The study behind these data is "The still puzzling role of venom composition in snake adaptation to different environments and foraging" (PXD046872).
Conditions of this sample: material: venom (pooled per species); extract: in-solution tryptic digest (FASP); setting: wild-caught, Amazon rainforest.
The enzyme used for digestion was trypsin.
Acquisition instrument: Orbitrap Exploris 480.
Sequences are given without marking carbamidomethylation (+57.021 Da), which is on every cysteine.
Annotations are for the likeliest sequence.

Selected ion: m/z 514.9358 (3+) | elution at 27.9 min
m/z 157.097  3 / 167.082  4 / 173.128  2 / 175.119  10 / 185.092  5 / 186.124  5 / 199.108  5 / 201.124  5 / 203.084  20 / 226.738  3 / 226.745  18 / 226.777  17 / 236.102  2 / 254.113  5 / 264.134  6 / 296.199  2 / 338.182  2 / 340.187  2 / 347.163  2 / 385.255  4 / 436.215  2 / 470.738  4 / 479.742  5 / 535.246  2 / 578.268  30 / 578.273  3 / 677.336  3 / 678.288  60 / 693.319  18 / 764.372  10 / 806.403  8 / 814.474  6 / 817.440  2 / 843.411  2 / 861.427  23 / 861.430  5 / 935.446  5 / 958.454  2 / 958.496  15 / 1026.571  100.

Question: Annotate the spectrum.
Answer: 175.119 y1 +R | 578.273 y5 | 677.336 y6 +V | 764.372 y7 +S | 861.427 y8 +P | 479.742 y9^2 +P | 201.124 b2 +LS | 843.411 y8-18 | 470.738 y9-18^2 | 296.199 b3-18 | 173.128 a2

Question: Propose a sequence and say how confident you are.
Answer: LSLPSSPPSVGSVCR
P(correct): 99%
Other possibilities: nothing close

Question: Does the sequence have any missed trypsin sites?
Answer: None present.

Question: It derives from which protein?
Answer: BATXSVSP10 (A0A1L8D5U9, Bothrops atrox), residues 131 to 145 (shared; other genes: 5).

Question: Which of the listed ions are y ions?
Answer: y1, y5, y6, y7, y8 and y9.